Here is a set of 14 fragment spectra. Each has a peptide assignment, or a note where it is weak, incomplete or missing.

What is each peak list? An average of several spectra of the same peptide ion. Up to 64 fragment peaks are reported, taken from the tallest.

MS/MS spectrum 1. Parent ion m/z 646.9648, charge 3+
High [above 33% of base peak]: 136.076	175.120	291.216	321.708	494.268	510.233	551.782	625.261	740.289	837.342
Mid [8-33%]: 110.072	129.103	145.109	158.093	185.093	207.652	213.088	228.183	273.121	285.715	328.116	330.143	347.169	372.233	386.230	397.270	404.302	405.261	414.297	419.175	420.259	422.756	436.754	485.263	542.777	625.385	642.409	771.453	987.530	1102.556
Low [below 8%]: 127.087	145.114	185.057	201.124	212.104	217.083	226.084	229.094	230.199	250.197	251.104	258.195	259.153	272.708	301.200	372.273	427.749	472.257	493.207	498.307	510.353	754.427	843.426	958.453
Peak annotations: {"321.71": "b(4) 2+", "510.23": "y(4)", "551.78": "b(8) 2+", "175.12": "y(1)", "837.34": "y(7)", "494.27": "b(7) 2+", "625.26": "y(5)", "136.08": "Imm-Y", "740.29": "y(6)", "145.11": "intact tag", "328.12": "int. DDP", "642.41": "b(4)", "386.23": "b(5) 2+", "1102.56": "b(8)", "347.17": "y(3)", "625.39": "b(4)-NH3", "213.09": "int. DP", "419.18": "y(7) 2+", "987.53": "b(7)", "542.78": "b(8)-H2O 2+", "185.09": "int. DP-CO", "330.14": "y(3)-NH3", "436.75": "b(6) 2+", "158.09": "y(1)-NH3", "771.45": "b(5)", "397.27": "b(2)-NH3", "207.65": "b(2) 2+", "414.30": "b(2)", "485.26": "b(7)-H2O 2+", "273.12": "y(2)-NH3", "427.75": "b(6)-H2O 2+", "493.21": "y(4)-NH3", "510.35": "b(3)-NH3", "217.08": "int. TD", "754.43": "b(5)-NH3", "258.20": "b(1)", "230.20": "a(1)"}
ID: (itraq4)-IRLDETDDPDDYGDR - secure
Formula: C77[13C]3H123N22[15N]O33

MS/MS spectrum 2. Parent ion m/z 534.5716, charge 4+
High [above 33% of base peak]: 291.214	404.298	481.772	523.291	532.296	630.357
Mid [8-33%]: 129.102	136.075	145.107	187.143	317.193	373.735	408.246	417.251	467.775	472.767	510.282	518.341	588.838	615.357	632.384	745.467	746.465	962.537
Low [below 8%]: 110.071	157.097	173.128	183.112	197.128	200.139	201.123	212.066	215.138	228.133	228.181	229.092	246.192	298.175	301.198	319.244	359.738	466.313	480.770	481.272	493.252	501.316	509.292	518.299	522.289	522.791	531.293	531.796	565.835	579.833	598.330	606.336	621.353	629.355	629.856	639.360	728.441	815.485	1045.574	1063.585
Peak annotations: {"291.21": "y(1)", "532.30": "b(7) 2+", "523.29": "b(7)-H2O 2+", "481.77": "b(6) 2+", "630.36": "b(9)-H2O 2+", "404.30": "y(2)", "632.38": "y(4)", "417.25": "b(5) 2+", "518.34": "y(3)", "317.19": "b(3) 2+", "187.14": "int. TL-CO", "373.74": "b(4) 2+", "145.11": "intact tag", "746.47": "b(4)", "472.77": "b(6)-H2O 2+", "408.25": "b(5)-H2O 2+", "962.54": "b(6)", "745.47": "y(5)", "588.84": "b(8) 2+", "215.14": "int. TL", "501.32": "y(3)-NH3", "579.83": "b(8)-H2O 2+", "228.13": "int. LN", "229.09": "int. NN", "1045.57": "b(7)-H2O", "197.13": "int. TL-H2O", "183.11": "int. LS-H2O", "1063.59": "b(7)", "201.12": "int. LS", "815.49": "b(5)-H2O", "639.36": "b(9) 2+", "200.14": "int. LN-CO", "173.13": "int. LS-CO"}
ID: (itraq4)-K(itraq4)SELSETLTILNNLK(itraq4) - secure
Formula: C86[13C]9H167N22[15N]3O29

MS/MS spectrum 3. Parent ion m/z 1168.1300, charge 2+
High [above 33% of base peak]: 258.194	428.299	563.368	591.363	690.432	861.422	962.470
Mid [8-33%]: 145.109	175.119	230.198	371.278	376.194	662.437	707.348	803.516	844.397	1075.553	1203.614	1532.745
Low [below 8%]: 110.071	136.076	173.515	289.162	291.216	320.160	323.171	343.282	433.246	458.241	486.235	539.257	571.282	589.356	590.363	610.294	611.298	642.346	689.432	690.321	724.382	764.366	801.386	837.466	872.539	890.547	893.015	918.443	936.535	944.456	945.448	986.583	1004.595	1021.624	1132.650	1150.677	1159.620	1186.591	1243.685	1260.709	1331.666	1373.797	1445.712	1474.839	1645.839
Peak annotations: {"591.36": "b(4)", "861.42": "y(8)", "690.43": "b(5)", "428.30": "b(3)", "563.37": "a(4)", "962.47": "y(9)", "258.19": "b(1)", "145.11": "intact tag", "803.52": "b(6)", "371.28": "b(2)", "230.20": "a(1)", "1075.55": "y(10)", "844.40": "y(8)-NH3", "175.12": "y(1)", "1532.75": "y(14)", "376.19": "y(3)", "662.44": "a(5)", "707.35": "y(6)", "1203.61": "y(11)", "539.26": "y(4)", "890.55": "b(7)", "764.37": "y(7)", "1260.71": "b(10)", "1132.65": "b(9)", "1445.71": "y(13)", "1331.67": "y(12)", "872.54": "b(7)-H2O", "1373.80": "b(11)", "945.45": "y(9)-NH3", "289.16": "y(2)", "1004.60": "b(8)", "1159.62": "precursor-NH3 2+", "1645.84": "y(15)", "343.28": "a(2)", "486.24": "int. PGPAY", "136.08": "Imm-Y", "986.58": "b(8)-H2O", "690.32": "y(6)-NH3", "320.16": "int. GYV", "1186.59": "y(11)-NH3", "323.17": "int. PGPA", "610.29": "y(5)", "1243.69": "b(10)-NH3", "433.25": "int. IGYV", "944.46": "y(9)-H2O", "1474.84": "b(12)"}
ID: (itraq4)-IIGYVISNQQITPGPAYSNR - secure
Formula: C102[13C]3H167N28[15N]O31

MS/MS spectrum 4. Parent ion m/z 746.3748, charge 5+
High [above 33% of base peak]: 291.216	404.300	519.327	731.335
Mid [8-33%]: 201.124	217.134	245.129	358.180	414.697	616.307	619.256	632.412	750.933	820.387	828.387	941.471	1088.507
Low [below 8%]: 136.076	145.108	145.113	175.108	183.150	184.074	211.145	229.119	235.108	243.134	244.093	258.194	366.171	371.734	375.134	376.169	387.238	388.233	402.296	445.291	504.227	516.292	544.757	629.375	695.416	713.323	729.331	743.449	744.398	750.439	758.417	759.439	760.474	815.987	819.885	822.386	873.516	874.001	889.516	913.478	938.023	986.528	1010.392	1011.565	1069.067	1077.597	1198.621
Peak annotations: {"731.34": "b(5)", "404.30": "y(2)", "291.22": "y(1)", "519.33": "y(3)", "217.13": "int. PF-CO", "941.47": "b(7)", "245.13": "int. PF", "616.31": "b(4)", "1088.51": "b(8)", "828.39": "b(6)", "632.41": "y(4)", "619.26": "int. PFMQD", "201.12": "int. DI-CO", "358.18": "int. PLM(ox)", "750.93": "y(10)-NH3 2+", "713.32": "b(5)-H2O", "759.44": "y(10) 2+", "815.99": "y(11) 2+", "145.11": "intact tag", "375.13": "int. MQD", "504.23": "int. PFMQ", "629.38": "int. DIQK(itraq4)", "376.17": "int. PFM", "695.42": "y(9) 2+", "760.47": "y(5)", "229.12": "int. DI", "244.09": "int. EN", "516.29": "int. QK(itraq4)D", "889.52": "y(6)", "1198.62": "y(17) 2+", "258.19": "b(1)", "743.45": "y(5)-NH3", "750.44": "y(10)-H2O 2+", "387.24": "b(2)", "1011.57": "y(14) 2+", "243.13": "int. IE", "183.15": "int. PL-CO", "913.48": "a(7)", "371.73": "y(5)-H2O 2+", "1069.07": "y(15) 2+", "388.23": "int. K(itraq4)D", "211.15": "int. PL", "938.02": "y(13) 2+"}
ID: (itraq4)-IENDDPLM(ox)PFMQDFEDIQK(itraq4)DIEQLDIK(itraq4) - secure
Formula: C156[13C]9H259N36[15N]3O54S2

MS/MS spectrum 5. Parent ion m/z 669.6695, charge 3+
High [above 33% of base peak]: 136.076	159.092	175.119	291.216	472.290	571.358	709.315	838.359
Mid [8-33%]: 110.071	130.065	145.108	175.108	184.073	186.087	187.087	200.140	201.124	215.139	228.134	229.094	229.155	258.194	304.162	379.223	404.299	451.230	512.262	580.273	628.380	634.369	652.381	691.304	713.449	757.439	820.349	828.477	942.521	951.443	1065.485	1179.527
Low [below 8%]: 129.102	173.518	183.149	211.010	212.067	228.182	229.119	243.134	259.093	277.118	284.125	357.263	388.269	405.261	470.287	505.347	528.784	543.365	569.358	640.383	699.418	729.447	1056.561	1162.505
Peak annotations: {"571.36": "b(4)", "472.29": "b(3)", "838.36": "y(6)", "159.09": "Imm-W", "709.32": "y(5)", "175.12": "y(1)", "757.44": "b(5)", "951.44": "y(7)", "828.48": "b(6)", "580.27": "y(4)", "451.23": "y(3)", "145.11": "intact tag", "820.35": "y(6)-H2O", "258.19": "b(1)", "1065.49": "y(8)", "215.14": "int. LE-CO", "229.09": "int. NN", "1179.53": "y(9)", "942.52": "b(7)", "186.09": "int. AN", "691.30": "y(5)-H2O", "304.16": "y(2)", "200.14": "int. NL-CO", "228.13": "int. NL", "543.37": "a(4)", "1162.51": "y(9)-NH3", "1056.56": "b(8)", "243.13": "int. LE", "357.26": "b(2)", "729.45": "a(5)", "277.12": "int. EF", "259.09": "int. EE"}
ID: (itraq4)-IVDVWANNLEEEFER - secure
Formula: C87[13C]3H135N22[15N]O29

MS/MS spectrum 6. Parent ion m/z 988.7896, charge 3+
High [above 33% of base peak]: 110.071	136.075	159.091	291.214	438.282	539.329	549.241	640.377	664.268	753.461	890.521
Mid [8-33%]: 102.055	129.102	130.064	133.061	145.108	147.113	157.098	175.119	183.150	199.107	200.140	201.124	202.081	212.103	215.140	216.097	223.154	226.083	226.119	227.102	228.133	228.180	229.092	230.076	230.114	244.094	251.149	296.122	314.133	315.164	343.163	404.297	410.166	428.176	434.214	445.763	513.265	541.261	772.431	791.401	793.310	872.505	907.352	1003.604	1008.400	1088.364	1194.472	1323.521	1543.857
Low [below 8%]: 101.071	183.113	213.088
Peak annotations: {"291.21": "y(1)", "640.38": "y(4)", "159.09": "Imm-W", "890.52": "y(6)", "753.46": "y(5)", "110.07": "Imm-H", "136.08": "Imm-Y", "664.27": "b(5)-H3PO4", "438.28": "y(2)", "539.33": "y(3)", "549.24": "b(4)-H3PO4", "251.15": "int. IH", "1323.52": "b(10)-H3PO4", "227.10": "int. EP", "907.35": "b(7)-H3PO4", "1008.40": "b(8)-H3PO4", "541.26": "int. PESNL", "772.43": "y(12) 2+", "228.13": "int. NL", "102.06": "Imm-E", "793.31": "b(6)-H3PO4", "445.76": "y(6) 2+", "1003.60": "y(7)", "145.11": "intact tag", "428.18": "int. PESN", "434.21": "b(3)-H3PO4", "244.09": "int. EN", "223.15": "int. IH-CO", "314.13": "int. PES", "202.08": "int. SN", "199.11": "int. EP-CO", "1543.86": "y(12)", "1194.47": "b(9)-H3PO4", "215.14": "int. LT", "216.10": "int. NT", "226.08": "int. EN-H2O", "1088.36": "b(8)-H2O", "315.16": "int. SNL", "200.14": "int. NL-CO", "296.12": "int. PES-H2O", "872.51": "y(6)-H2O"}
ID: (itraq4)-GYS(ph)DDENTWEPESNLIHLTTFK(itraq4) - secure
Formula: C123[13C]6H191N30[15N]2O46P

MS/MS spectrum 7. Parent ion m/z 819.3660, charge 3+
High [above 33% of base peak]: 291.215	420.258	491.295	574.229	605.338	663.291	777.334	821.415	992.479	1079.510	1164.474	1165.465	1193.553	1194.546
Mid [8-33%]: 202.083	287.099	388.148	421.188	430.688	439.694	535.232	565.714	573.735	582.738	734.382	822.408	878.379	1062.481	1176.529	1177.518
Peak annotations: {"291.22": "y(1)", "605.34": "y(4)", "777.33": "b(5)", "420.26": "y(2)", "1194.55": "y(10) isotope", "491.30": "y(3)", "663.29": "b(4)", "821.42": "y(6)", "1165.47": "b(9) isotope", "1193.55": "y(10)", "992.48": "y(8)", "1164.47": "b(9)", "1079.51": "y(9)", "734.38": "y(5)", "202.08": "int. NS", "1176.53": "y(10)-NH3", "878.38": "b(6)", "535.23": "b(3)", "1177.52": "y(10)-NH3 isotope", "287.10": "int. GND", "822.41": "y(6) isotope", "388.15": "int. TGND", "1062.48": "y(9)-NH3", "421.19": "b(2)"}
ID: (itraq4)-M(ox)ENQNTGNDVNSGNSENAEK(itraq4) - secure
Formula: C89[13C]6H154N30[15N]2O42S

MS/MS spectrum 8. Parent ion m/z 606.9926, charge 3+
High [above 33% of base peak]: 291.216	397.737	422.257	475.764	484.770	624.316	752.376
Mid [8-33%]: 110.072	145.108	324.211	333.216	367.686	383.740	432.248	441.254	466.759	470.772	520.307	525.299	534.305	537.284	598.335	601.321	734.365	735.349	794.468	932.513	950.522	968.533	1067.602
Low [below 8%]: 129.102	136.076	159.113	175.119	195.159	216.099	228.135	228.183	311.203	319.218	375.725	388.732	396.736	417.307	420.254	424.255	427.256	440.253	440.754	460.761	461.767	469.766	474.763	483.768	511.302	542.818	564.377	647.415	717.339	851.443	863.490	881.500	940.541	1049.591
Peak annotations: {"422.26": "y(2)", "475.76": "b(6)-H2O 2+", "624.32": "y(4)", "291.22": "y(1)", "484.77": "b(6) 2+", "752.38": "y(5)", "397.74": "b(4) 2+", "441.25": "b(5) 2+", "735.35": "y(5)-NH3", "950.52": "b(6)-H2O", "537.28": "y(3)", "525.30": "b(7)-H2O 2+", "598.34": "b(8) 2+", "432.25": "b(5)-H2O 2+", "367.69": "y(5)-H2O 2+", "145.11": "intact tag", "601.32": "precursor-NH3 3+", "968.53": "b(6)", "794.47": "b(4)", "734.37": "y(5)-H2O", "534.31": "b(7) 2+", "333.22": "b(3) 2+", "324.21": "b(3)-H2O 2+", "1067.60": "b(7)", "863.49": "b(5)-H2O", "1049.59": "b(7)-H2O", "851.44": "y(6)", "881.50": "b(5)", "940.54": "a(6)", "388.73": "b(4)-H2O 2+", "647.42": "b(3)-H2O", "417.31": "b(1)", "228.14": "int. VQ", "564.38": "b(2)", "216.10": "int. QS"}
ID: (itraq4)-K(itraq4)FTESSVQSDMK(itraq4) - secure
Formula: C70[13C]9H131N18[15N]3O25S

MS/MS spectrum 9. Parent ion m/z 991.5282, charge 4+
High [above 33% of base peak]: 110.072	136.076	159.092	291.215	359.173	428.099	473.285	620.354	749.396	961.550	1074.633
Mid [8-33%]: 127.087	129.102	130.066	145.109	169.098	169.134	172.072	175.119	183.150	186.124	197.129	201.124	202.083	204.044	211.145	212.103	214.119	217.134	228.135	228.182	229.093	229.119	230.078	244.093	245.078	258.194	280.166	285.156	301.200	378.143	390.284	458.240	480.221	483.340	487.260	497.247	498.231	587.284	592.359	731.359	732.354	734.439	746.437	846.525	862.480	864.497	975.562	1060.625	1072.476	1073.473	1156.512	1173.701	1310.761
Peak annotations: {"620.35": "b(4)", "961.55": "b(7)", "136.08": "Imm-Y", "473.29": "b(3)", "110.07": "Imm-H", "145.11": "intact tag", "846.53": "b(6)", "229.12": "y(2)-NH3", "228.14": "y(2)-H2O", "592.36": "a(4)", "1073.47": "y(9) isotope", "731.36": "y(6)", "378.14": "int. PVT(ph)", "497.25": "y(4)", "1060.63": "b(8)", "483.34": "int. IK(itraq4)P", "1072.48": "y(9)", "258.19": "b(1)", "480.22": "y(4)-NH3"}
ID: (itraq4)-ISQFLIDVVDSYIIK(itraq4)PIPALPVT(ph)PDEPHHNNI - uncertain; alternatively (itraq4)-ISQFLIDVVDSY(ph)IIK(itraq4)PIPALPVTPDEPHHNNI - outside chance; alternatively (itraq4)-ISQFLIDVVDS(ph)YIIK(itraq4)PIPALPVTPDEPHHNNI - outside chance

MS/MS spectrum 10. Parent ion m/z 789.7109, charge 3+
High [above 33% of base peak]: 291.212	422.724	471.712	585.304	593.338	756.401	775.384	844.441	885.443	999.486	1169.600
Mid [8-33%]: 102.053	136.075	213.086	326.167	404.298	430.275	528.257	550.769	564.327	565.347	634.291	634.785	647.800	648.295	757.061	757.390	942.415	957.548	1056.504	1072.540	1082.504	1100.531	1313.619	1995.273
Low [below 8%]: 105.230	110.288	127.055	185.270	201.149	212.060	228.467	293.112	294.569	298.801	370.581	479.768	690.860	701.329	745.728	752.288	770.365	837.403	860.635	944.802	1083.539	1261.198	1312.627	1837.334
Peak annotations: {"844.44": "y(6)-H3PO4", "593.34": "b(4)", "471.71": "y(6) 2+", "885.44": "b(6)", "1169.60": "y(9)-H3PO4", "999.49": "b(7)", "585.30": "y(9)-H3PO4 2+", "291.21": "y(1)", "756.40": "b(5)", "422.72": "y(6)-H3PO4 2+", "1100.53": "b(8)", "430.28": "b(3)", "213.09": "int. PD", "942.42": "y(6)", "326.17": "int. PDL", "404.30": "y(2)", "1072.54": "a(8)", "634.79": "y(9) 2+ isotope", "634.29": "y(9) 2+", "136.08": "Imm-Y", "528.26": "y(7) 2+", "565.35": "a(4)", "564.33": "y(3)", "102.05": "Imm-E", "293.11": "int. YE"}
ID: (itraq4)-LTAYYENTPDLPS(ph)NC(cam)IK(itraq4) - secure
Formula: C96[13C]6H160N23[15N]2O35PS

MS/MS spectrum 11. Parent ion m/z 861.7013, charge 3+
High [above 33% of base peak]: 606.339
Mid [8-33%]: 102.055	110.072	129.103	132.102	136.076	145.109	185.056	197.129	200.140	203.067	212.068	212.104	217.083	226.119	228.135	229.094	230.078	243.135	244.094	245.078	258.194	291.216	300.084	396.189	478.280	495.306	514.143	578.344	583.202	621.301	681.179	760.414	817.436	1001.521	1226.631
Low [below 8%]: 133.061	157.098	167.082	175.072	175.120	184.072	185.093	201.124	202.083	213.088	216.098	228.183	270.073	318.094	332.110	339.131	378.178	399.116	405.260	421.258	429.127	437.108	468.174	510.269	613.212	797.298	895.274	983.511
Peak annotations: {"606.34": "b(4)", "136.08": "Imm-Y", "243.14": "y(2)-H2O", "817.44": "b(7)", "578.34": "a(4)", "478.28": "b(3)", "102.06": "Imm-E", "1001.52": "b(9)", "145.11": "intact tag", "258.19": "b(1)", "760.41": "b(6)", "396.19": "int. PGGPS", "132.10": "y(1)", "1226.63": "b(11)", "212.10": "int. PGG", "421.26": "b(2)", "983.51": "b(9)-H2O"}
ID: (itraq4)-LYGQPGGPSPQPSGDEDVDS(ph)DEL - uncertain; alternatively (itraq4)-LYGQPGGPSPQPS(ph)GDEDVDSDEL - uncertain

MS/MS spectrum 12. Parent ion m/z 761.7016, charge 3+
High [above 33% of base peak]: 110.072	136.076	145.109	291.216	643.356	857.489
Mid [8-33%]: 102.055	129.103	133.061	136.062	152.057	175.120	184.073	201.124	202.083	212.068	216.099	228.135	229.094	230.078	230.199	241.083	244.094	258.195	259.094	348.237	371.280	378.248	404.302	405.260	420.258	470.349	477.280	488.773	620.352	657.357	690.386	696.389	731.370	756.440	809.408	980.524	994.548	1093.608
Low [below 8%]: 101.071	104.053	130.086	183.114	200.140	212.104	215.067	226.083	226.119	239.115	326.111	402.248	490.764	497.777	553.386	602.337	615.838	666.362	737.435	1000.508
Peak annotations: {"643.36": "y(7)", "110.07": "Imm-H", "857.49": "y(9)", "145.11": "intact tag", "756.44": "y(8)", "371.28": "b(2)", "470.35": "b(3)", "258.20": "b(1)", "994.55": "y(10)", "102.06": "Imm-E", "175.12": "y(1)", "230.20": "a(1)", "488.77": "y(10)-H2O 2+", "228.14": "int. GAV", "216.10": "int. SGA", "402.25": "y(4)", "497.78": "y(10) 2+", "553.39": "b(4)-H3PO4", "602.34": "y(12)-H2O 2+"}
ID: (itraq4)-IIVT(ph)S(ph)DENLHTLPSGAVGR - secure
Formula: C89[13C]3H157N26[15N]O36P2

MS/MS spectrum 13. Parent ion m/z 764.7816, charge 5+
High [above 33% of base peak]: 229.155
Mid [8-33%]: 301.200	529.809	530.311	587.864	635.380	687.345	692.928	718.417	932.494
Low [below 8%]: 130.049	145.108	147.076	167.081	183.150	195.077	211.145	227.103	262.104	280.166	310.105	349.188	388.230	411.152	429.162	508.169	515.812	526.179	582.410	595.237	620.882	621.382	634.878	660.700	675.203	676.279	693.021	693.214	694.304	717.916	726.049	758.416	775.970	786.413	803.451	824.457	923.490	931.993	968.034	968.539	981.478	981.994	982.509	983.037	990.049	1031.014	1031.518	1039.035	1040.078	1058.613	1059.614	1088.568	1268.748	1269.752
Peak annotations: {"301.20": "b(3) 2+", "587.86": "b(7) 2+", "692.93": "b(9) 2+", "147.08": "y(1)", "990.05": "b(15)-H3PO4 2+", "693.21": "int. PS(ph)PDTD", "693.02": "b(15) 3+", "429.16": "int. PDTD", "130.05": "y(1)-NH3", "775.97": "b(11)-H3PO4 2+", "676.28": "y(6)", "1039.04": "b(15) 2+", "803.45": "b(5)", "262.10": "y(2)", "726.05": "b(16) 3+", "1088.57": "b(16) 2+", "145.11": "intact tag", "582.41": "int. VK(itraq4)PL"}
ID: (itraq4)-K(itraq4)SPSDVK(itraq4)PLPS(ph)PDTDVPLSSVEIENPETSDQ - probable
Formula: C153[13C]9H264N38[15N]3O62P

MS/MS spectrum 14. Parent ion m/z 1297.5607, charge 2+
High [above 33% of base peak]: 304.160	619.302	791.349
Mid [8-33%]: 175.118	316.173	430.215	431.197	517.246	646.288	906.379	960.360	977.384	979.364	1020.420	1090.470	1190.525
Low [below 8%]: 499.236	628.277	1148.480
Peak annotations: {"304.16": "y(2)", "791.35": "y(7)", "619.30": "y(5)", "977.38": "b(8)", "175.12": "y(1)", "646.29": "b(5)", "1090.47": "b(9)", "430.22": "b(3)", "517.25": "b(4)", "316.17": "b(2)", "960.36": "b(8)-NH3", "499.24": "b(4)-H2O", "628.28": "b(5)-H2O"}
ID: (itraq4)-GNNSEC(cam)GNIVEEQNNGDSLDER - probable
Formula: C97[13C]3H160N33[15N]O45S

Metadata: The sample was prepared from Plasmodium falciparum. Ions fragmented via HCD.